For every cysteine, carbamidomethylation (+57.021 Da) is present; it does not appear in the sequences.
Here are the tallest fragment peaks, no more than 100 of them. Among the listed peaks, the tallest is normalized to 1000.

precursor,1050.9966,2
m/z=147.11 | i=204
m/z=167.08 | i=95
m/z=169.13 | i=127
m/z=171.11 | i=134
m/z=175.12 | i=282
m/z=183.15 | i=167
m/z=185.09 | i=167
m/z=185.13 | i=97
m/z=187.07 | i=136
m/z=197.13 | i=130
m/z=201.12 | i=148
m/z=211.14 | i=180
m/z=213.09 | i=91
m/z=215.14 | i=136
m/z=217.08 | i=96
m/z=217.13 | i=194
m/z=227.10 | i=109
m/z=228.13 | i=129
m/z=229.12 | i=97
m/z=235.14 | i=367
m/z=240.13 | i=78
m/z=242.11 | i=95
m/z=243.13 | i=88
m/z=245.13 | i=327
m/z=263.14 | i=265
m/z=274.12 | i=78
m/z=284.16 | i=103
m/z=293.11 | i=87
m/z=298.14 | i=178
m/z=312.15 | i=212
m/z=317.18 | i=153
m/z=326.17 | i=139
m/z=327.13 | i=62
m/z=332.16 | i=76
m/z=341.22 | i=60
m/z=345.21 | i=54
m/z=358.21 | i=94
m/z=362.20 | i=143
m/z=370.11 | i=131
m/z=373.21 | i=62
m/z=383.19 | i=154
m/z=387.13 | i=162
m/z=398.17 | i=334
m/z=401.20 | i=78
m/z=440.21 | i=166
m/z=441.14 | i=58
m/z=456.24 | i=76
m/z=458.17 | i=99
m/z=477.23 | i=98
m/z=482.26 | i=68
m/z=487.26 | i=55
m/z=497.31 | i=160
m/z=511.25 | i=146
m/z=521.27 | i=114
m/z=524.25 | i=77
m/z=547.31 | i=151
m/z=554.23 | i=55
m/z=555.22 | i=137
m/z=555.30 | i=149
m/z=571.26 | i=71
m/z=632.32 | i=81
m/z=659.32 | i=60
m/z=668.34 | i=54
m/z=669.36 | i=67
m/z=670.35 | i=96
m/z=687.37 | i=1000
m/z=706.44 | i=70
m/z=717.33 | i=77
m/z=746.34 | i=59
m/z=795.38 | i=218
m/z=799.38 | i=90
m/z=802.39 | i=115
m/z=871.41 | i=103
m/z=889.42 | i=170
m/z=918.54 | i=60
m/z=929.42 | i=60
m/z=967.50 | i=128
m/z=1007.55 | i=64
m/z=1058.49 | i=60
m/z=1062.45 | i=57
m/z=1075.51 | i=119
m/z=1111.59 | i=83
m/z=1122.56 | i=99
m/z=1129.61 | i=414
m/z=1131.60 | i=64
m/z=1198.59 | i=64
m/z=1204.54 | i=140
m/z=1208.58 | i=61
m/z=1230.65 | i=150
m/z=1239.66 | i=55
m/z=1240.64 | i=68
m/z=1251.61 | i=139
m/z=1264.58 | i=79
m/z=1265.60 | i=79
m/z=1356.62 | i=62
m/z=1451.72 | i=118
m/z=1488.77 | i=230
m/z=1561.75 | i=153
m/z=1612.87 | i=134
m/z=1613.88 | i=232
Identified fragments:
147.11  y1
362.20  y3
477.23  y4
687.37  y6
802.39  y7
889.42  y8
1075.51  y9
1204.54  y10
659.32  y11++
1561.75  y13
263.14  b2
669.36  y6-H2O
670.35  y6-NH3
871.41  y8-H2O
1058.49  y9-NH3
245.13  b2-H2O
235.14  a2
326.17  int(DPL)
358.21  int(PFI)
440.21  int(PLDN)
487.26  int(PFIE)
First choice: VYYNPFIEWSDPLDNTK
Assignment confidence: near certain, 99%
Calculated monoisotopic mass: 2099.9840 Da
Error: -2.6 ppm
Explained intensity: 30%
Bonds covered: 11 of 16
Protein's organism: Schistosoma mansoni

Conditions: This sample is of Schistosoma mansoni origin. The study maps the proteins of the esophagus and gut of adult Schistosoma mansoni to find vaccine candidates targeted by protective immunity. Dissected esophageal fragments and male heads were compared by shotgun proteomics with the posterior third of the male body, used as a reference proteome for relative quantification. Experimental condition: material: male head; time: adult, 45 days after mouse infection; sex: male. Proteolysis was carried out with trypsin.